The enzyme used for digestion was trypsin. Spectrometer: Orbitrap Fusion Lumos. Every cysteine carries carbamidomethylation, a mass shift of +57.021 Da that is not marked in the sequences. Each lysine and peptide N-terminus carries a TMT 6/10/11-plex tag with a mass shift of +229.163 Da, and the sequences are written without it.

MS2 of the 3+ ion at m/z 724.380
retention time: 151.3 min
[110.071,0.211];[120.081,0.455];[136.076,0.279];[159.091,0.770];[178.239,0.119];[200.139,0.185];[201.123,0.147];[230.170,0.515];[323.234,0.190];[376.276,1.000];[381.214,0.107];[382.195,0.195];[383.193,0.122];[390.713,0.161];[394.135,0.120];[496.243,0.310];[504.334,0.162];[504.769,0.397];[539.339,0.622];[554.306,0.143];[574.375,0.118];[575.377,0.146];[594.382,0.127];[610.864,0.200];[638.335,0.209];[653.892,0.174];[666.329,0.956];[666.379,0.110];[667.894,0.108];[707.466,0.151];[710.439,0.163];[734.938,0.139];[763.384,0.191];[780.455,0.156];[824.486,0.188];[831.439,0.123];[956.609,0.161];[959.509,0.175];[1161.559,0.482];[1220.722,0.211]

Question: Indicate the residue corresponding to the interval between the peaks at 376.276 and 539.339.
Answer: They sit 163.063 apart, and that matches tyrosine (Y) (residue mass 163.063).

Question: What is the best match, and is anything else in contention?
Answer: SDSFPPVSDWVWYK (prob. 99%)

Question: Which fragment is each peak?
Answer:
y1 376.276
b4 666.329
Imm-W 159.091
y2 539.339
whole tag 230.170
b9 1161.559
Imm-F 120.081
internal PPVSD 496.243
Imm-Y 136.076
a4 638.335
b5 763.384
y4 824.486
b7 959.509
internal PPVS 381.214

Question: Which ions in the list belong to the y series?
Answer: y1, y2 and y4.